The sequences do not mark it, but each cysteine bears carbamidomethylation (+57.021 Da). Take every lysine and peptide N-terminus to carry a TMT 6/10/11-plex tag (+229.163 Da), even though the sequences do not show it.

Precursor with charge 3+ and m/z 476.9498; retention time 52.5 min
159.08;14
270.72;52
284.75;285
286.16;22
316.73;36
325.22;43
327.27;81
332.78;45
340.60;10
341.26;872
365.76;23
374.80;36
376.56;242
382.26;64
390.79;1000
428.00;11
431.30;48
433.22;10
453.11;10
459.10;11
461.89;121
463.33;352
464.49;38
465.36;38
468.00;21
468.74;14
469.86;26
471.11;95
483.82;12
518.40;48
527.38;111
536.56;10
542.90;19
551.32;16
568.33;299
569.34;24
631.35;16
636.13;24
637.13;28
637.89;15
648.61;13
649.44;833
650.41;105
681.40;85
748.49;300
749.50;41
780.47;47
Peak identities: b3^2 284.75 | y3^2 325.22 | b4^2 341.26 | y4^2 374.80 | b5^2 390.79 | y2 463.33 | y2 iso1 464.49 | precursor-H2O^3 471.11 | b7-H2O^2 518.40 | b7^2 527.38 | b3 568.33 | b3 iso1 569.34 | y3 649.44 | y3 iso1 650.41 | b4 681.40 | y4 748.49 | y4 iso1 749.50 | b5 780.47
Top candidate: SNHLVWSK (confident)
Mods: only the fixed ones
Monoisotopic mass: 1427.8291 Da
Matched intensity: 81%
Backbone bonds with an ion: 5 of 7
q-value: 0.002
Protein: Bifunctional phosphoribosylaminoimidazole carboxylase/phosphoribosylaminoimidazole succinocarboxamide synthetase (PAICS, P22234)

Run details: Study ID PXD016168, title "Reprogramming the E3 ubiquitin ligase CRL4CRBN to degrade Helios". The sample originates from Homo sapiens. Conditions of this sample: run type: fraction series; strain: Jurkat; material: cells; health: T-cell acute lymphoblastic leukemia cell line; time: 4 hours; tmt channels: vehicle (DMSO) x3, ALV1 1 µM, ALV2 1 µM; fraction: 24. Enzyme used for proteolysis: trypsin. MS/MS on Orbitrap Fusion Lumos, fragmentation by CID. The fragment scans are low resolution (about ±0.5 m/z).